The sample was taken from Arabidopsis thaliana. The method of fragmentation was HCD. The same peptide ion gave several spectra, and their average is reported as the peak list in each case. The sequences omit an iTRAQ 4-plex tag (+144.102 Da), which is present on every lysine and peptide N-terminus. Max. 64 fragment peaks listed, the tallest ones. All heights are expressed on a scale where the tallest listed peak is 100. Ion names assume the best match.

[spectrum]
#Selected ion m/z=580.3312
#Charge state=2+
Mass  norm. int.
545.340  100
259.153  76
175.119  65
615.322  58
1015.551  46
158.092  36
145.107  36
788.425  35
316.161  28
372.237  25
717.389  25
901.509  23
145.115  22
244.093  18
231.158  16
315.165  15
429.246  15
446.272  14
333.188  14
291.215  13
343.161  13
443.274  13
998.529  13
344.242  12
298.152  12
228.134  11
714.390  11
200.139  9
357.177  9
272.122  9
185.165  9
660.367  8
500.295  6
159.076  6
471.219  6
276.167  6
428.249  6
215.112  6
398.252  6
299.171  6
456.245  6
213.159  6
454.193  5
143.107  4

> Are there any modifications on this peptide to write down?
The answer is no.

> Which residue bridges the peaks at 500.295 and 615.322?
gap=115.027; residue=aspartate (D); residue mass=115.027

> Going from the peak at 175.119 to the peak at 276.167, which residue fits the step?
The gap comes to 101.048. The residue that fits is threonine (T), residue mass 101.048.

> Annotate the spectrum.
y1 +R (175.119) | y2 +T (276.167) | y3 +G (333.188) | y4 +I (446.272) | y5 +V (545.340) | y6 +D (660.367) | y7 +G (717.389) | y8 +A (788.425) | y9 +L (901.509) | b1 +N (259.153) | b2 +L (372.237) | b3 +A (443.274) | b4 +G (500.295) | b5 +D (615.322) | b6 +V (714.390) | y1-NH3 (158.092) | y3-NH3 (316.161) | y4-NH3 (429.246) | a1 (231.158) | a2 (344.242) | int(GT) (159.076) | int(VI-CO) (185.165) | int(VI) (213.159) | int(AGD) (244.093) | int(GDV) (272.122) | int(AGDV) (343.161) | int(LAGD) (357.177) | intact tag (145.107)

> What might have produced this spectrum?
NLAGDVIGTR [0.99]

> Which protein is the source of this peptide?
Chlorophyll a-b binding protein CP29.1, chloroplastic (LHCB4.1, Q07473), residues 104 to 113.

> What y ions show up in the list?
y1, y2, y3, y4, y5, y6, y7, y8 and y9.

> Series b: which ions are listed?
b1, b2, b3, b4, b5 and b6.

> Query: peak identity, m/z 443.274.
That peak, m/z 443.274, is b3: the first 3 residues (NLA), charge 1+.